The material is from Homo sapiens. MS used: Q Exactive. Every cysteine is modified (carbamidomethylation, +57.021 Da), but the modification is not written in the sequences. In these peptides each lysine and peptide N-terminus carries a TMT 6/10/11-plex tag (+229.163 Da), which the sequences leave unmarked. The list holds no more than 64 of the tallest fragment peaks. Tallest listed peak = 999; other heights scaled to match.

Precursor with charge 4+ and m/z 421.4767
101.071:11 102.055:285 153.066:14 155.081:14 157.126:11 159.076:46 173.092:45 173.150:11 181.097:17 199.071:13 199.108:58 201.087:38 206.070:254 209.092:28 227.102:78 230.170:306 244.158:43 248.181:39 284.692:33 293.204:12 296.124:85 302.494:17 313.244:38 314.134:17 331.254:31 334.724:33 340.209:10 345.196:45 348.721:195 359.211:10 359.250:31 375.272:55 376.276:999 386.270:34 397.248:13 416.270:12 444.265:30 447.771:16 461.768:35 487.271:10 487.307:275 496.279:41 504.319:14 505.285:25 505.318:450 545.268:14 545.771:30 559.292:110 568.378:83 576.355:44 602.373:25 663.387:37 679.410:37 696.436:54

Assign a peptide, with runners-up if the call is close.
RLS[+79.9663]QPESAEK
Confidence: 99%
Next best: nothing close

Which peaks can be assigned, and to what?
y1+ 376.276
y2+ 505.318
y3+ 576.355
y4+ 663.387
b1+ 386.270
y1-NH3+ 359.250
y2-H2O+ 487.307
y2-H2O++ 244.158
b3-H3PO4+ 568.378
b3-H3PO4++ 284.692
b4-H3PO4+ 696.436
b4-H3PO4++ 348.721
b5-H3PO4++ 397.248
b6-H3PO4++ 461.768
b7-H3PO4++ 505.285
b7-H2O++ 545.268
SA internal 159.076
AE-CO internal 173.092
PE-CO internal 199.108
AE internal 201.087
PE-H2O internal 209.092
PE internal 227.102
PES-H2O internal 296.124
PES internal 314.134
imm(Q) 101.071
imm(E) 102.055
cleaved tag 230.170

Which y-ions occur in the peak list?
y1, y2, y3 and y4.

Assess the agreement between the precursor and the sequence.
The m/z should be 421.4774 in theory, so the error is -1.7 ppm.

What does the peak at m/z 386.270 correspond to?
The ion b1+ accounts for m/z 386.270: the first residue (R), charge 1+.

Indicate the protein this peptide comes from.
Apoptotic chromatin condensation inducer in the nucleus (ACIN1, Q9UKV3), residues 708 to 717.